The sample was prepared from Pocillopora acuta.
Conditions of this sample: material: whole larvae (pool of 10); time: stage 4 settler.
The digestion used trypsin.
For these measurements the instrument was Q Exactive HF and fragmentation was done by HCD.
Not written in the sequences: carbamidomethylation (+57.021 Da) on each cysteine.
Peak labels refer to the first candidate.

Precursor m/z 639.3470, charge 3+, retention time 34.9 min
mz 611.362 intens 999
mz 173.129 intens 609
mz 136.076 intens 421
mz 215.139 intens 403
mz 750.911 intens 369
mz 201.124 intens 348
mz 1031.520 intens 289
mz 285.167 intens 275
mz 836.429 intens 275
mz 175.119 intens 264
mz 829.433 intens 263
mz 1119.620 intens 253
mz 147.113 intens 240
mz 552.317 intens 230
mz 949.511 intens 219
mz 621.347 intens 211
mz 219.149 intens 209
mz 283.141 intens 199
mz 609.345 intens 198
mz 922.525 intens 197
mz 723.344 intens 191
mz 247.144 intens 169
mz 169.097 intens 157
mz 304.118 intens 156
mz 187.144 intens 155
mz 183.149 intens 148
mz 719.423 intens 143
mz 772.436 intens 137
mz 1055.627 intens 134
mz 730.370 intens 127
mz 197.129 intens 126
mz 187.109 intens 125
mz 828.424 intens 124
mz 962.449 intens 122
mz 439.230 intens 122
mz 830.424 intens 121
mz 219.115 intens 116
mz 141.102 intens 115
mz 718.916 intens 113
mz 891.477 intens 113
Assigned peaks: 175.119 is y1, 723.344 is y6, 836.429 is y7, 949.511 is y8, 1119.620 is y10, 750.911 is y14++, 201.124 is b2, 772.436 is y7-CH4SO, 1055.627 is y10-CH4SO, 718.916 is y14-CH4SO++, 173.129 is a2, 283.141 is internal-NPA, 439.230 is internal-PANVG, 552.317 is internal-PANVGL, 719.423 is y14-CH4SO++ isotope
Candidate peptides:
- SLTNPANVGLILSEGM[+15.9949]KR (prob. 0.90)
Elemental formula: C81H142N24O27S
Error: -0.3 ppm
Intensity explained: 39%
Backbone bonds with an ion: 7 of 17
Observed mass: 1915.019 Da
Order taken from the database: S1-L2, T3-N4, P5-V8, G9-L10, S13-K17